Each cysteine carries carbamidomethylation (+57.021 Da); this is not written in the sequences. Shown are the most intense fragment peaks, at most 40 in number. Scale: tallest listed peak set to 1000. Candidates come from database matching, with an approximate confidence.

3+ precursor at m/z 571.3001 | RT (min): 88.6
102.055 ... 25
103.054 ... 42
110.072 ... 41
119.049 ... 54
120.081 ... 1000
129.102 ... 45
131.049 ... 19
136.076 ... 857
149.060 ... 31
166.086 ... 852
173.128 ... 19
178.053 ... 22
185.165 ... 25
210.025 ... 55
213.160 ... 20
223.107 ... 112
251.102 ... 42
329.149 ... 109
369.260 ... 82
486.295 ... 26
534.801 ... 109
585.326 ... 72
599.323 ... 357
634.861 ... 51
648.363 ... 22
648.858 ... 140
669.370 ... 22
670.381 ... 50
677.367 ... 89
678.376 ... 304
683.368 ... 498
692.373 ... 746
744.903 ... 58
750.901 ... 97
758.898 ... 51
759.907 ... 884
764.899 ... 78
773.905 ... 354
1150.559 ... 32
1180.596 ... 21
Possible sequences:
1. VLRPSIMRDEVSYF (99%)
Modified residues: none
Molecular formula: C77H122N20O22S
Bonds covered: 7 of 13
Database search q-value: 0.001
From protein: Inactive phospholipase C-like protein 1 (PLCL1, Q15111)
Taxon: Homo sapiens
Measured neutral mass: 1710.878 Da
Fragment ions:
imm F 120.081
imm Y 136.076
y1 166.086
b12^2+ 692.373
b12-18^2+ 683.368
b10^2+ 599.323
b13^2+ 773.905
b11^2+ 648.858
SY-28 internal 223.107
y2 329.149
b9^2+ 534.801
b3 369.260
b13-18^2+ 764.899
SY internal 251.102
a2 185.165
imm E 102.055
b2 213.160

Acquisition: Sample: Homo sapiens. Conditions of this sample: material: prefrontal cortex, sarkosyl-insoluble filament extract; clinical group: FTLD-TDP type C; extract: sarkosyl-insoluble, chymotrypsin digest; fraction: 1. Protease: chymotrypsin. Acquired on Q Exactive Plus with HCD.